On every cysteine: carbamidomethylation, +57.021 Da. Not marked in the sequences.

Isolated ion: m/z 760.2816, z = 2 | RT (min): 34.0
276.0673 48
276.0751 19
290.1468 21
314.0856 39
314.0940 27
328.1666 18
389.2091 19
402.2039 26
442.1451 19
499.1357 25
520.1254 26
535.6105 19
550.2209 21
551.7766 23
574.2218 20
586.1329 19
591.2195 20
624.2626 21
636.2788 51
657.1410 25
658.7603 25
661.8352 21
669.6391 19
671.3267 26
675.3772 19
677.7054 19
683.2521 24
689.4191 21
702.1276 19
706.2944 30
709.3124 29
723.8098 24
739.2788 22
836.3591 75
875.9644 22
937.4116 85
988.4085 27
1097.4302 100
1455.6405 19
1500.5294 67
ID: CDFCTEACSVDR
Reliability: confident
Mods: only the fixed ones | Formula: C58H90N18O24S3 | Neutral mass: 1518.549 Da
Peak annotations: 276.0673 b2+, 290.1468 y2+, 389.2091 y3+, 636.2788 y5+, 836.3591 y7+, 937.4116 y8+, 1097.4302 y9+

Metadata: The enzyme used for digestion was trypsin. Note that the instrument was timsTOF Pro.